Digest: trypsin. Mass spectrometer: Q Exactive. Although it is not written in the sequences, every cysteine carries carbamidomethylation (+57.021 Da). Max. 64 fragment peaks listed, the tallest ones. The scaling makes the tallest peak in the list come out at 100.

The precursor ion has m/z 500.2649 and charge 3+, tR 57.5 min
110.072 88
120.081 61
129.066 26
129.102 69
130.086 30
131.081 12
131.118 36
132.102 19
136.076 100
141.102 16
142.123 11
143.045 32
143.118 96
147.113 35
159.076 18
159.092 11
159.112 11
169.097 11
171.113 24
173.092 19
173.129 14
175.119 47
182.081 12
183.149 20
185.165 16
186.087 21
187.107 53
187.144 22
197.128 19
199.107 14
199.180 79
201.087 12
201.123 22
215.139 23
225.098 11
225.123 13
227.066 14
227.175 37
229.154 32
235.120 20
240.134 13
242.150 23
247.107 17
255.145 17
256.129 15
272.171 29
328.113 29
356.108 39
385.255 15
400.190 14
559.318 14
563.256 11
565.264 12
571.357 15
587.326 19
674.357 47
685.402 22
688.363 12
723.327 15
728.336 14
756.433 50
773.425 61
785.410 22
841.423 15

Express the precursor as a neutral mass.
1497.773 Da, the result of (m/z minus 1.00728) times 3.

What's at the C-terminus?
Arginine, R.

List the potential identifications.
#1 IQYNSHANSVLPR | confident, 99%

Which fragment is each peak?
110.072 Imm-H
136.076 Imm-Y
175.119 y1+
225.123 b2-NH3+
242.150 b2+
255.145 y2-NH3+
272.171 y2+
385.255 y3+
571.357 y5+
685.402 y6+
756.433 y7+

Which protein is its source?
Amine oxidase (aoc1, A0JMP5), residues 585 to 597.

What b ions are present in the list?
b2.